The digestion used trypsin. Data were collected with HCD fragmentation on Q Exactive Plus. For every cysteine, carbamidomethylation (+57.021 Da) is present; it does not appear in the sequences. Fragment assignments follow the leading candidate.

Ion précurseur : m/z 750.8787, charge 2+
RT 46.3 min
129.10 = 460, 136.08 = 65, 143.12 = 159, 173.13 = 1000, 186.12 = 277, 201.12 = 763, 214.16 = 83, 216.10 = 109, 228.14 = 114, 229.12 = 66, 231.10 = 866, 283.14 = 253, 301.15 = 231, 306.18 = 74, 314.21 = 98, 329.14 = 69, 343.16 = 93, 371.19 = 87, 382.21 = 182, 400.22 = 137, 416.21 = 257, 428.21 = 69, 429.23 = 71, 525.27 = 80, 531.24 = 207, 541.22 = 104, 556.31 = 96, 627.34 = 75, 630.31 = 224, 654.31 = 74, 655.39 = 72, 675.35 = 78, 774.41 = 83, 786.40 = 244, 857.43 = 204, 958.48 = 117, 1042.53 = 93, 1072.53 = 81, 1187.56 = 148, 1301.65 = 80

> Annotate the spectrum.
231.10 → y2
416.21 → y4
531.24 → y5
630.31 → y6
786.40 → y8
857.43 → y9
958.48 → y10
1072.53 → y11
1187.56 → y12
201.12 → b2
314.21 → b3
429.23 → b4
525.27 → b5-H2O
675.35 → b14-H2O^2
173.13 → a2
186.12 → GK internal
216.10 → NT internal
228.14 → AGV internal
229.12 → LD internal
301.15 → DGK internal
343.16 → LDN internal
371.19 → GVVD internal
400.22 → VDGK internal

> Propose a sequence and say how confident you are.
SLLDNTAGVVDGKPD - 0.99

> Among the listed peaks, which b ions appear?
b2, b3 and b4.

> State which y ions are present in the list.
y2, y4, y5, y6, y8, y9, y10, y11 and y12.

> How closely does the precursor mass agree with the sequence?
Theoretical m/z 750.8807; mass error -2.6 ppm.

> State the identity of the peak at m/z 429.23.
m/z 429.23 is b4: the first 4 residues (SLLD), charge 1+.